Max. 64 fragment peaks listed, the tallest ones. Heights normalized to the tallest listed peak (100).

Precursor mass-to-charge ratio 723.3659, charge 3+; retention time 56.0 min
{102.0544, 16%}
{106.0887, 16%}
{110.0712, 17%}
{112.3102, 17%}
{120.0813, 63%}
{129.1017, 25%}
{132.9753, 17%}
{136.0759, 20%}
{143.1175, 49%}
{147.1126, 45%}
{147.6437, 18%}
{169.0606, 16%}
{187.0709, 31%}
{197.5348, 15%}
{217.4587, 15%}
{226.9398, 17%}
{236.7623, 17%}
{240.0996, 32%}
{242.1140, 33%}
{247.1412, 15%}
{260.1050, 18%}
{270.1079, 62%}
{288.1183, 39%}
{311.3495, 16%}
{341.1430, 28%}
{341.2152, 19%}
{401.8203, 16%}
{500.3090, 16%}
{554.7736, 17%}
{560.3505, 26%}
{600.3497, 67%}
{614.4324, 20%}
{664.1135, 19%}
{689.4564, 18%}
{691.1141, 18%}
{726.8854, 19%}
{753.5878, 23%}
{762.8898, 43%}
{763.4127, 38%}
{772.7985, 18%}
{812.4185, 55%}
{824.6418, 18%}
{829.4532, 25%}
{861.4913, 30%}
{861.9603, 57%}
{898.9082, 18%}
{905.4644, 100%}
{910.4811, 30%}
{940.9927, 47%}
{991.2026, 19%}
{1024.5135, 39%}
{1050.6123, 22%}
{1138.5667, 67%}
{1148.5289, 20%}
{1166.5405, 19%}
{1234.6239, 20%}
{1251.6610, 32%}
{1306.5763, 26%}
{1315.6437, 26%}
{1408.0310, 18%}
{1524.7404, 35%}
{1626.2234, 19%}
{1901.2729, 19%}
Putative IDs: {"[Acetyl]-SGTASVVC[Carbamidomethyl]LLNNFYPREAK": "very strong"}
Chemical formula: C95H150N26O30S
Calculated mass: 2167.0732 Da
Bond coverage: 13 of 18
Order not fixed by the main ion series: S1-G2, C8-L9, P15-A18
Fragment assignments:
* 102.05 = a1
* 120.08 = imm F
* 129.10 = y1-H2O
* 136.08 = imm Y
* 147.11 = y1
* 169.06 = b2-H2O
* 187.07 = b2
* 260.11 = int VC[Carbamidomethyl]
* 270.11 = b3-H2O
* 288.12 = b3
* 341.14 = b4-H2O
* 600.35 = y5
* 762.89 = y12^2
* 763.41 = y6
* 812.42 = y13^2
* 861.96 = y14^2
* 905.46 = y15^2
* 910.48 = y7
* 940.99 = y16^2
* 1024.51 = y8
* 1138.57 = y9
* 1234.62 = y10-NH3
* 1251.66 = y10
* 1524.74 = y12

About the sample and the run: Biological source: Homo sapiens. Proteins were proteolysed with trypsin. Fragmentation technique: HCD.